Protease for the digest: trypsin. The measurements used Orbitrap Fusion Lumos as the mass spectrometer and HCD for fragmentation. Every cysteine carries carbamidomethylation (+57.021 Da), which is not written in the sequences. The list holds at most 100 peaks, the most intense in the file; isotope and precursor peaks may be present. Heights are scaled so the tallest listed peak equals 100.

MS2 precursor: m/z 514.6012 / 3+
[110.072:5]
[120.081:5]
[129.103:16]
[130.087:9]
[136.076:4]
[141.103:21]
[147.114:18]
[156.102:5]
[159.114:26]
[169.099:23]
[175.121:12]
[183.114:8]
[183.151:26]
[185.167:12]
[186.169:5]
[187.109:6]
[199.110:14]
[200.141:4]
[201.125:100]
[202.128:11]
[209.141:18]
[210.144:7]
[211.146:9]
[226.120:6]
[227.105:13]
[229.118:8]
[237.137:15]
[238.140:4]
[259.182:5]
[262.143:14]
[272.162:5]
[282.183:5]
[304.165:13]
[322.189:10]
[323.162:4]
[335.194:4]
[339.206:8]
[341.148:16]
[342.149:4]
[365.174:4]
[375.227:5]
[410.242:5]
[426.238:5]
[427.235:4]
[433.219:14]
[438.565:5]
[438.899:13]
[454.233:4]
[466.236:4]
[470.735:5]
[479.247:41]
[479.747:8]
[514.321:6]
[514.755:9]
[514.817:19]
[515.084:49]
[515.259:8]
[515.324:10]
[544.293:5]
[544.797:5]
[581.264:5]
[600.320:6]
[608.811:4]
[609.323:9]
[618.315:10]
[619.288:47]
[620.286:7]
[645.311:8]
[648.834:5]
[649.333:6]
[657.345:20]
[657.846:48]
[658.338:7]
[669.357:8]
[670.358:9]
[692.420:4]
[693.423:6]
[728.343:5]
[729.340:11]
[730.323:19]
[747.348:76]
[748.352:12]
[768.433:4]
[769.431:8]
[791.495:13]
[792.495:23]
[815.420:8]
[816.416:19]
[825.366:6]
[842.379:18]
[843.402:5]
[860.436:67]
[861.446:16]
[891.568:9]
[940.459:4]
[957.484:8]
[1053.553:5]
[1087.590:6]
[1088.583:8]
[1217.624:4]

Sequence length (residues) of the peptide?
Residues: 13.

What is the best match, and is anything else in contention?
DLPENINKNEIDK, probability 99%

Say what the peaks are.
| m/z | ion |
|---|---|
| 147.114 | y1 +K |
| 262.143 | y2 +D |
| 375.227 | y3 +I |
| 618.315 | y5 +NE |
| 860.436 | y7 +NK |
| 1087.590 | y9 +NI |
| 544.293 | y9^2 |
| 608.811 | y10^2 +E |
| 657.345 | y11^2 +P |
| 438.565 | y11^3 |
| 229.118 | b2 +DL |
| 129.103 | y1-H2O |
| 130.087 | y1-NH3 |
| 648.834 | y11-NH3^2 |
| 454.233 | b8-NH3^2 |
| 201.125 | a2 |
| 341.148 | int. PEN |
| 202.128 | a2+i |
| 342.149 | int. PEN+i |
| 544.797 | y9^2+i |
| 649.333 | y11-NH3^2+i |
| 861.446 | y7+i |
Probably co-isolated: APIQWEER, charge 2, m/z 514.77; its peaks: b2 169.099, y1 175.121, b3 282.183, y2 304.165, b4 410.242, y4 619.288, y5 747.348, y7 957.484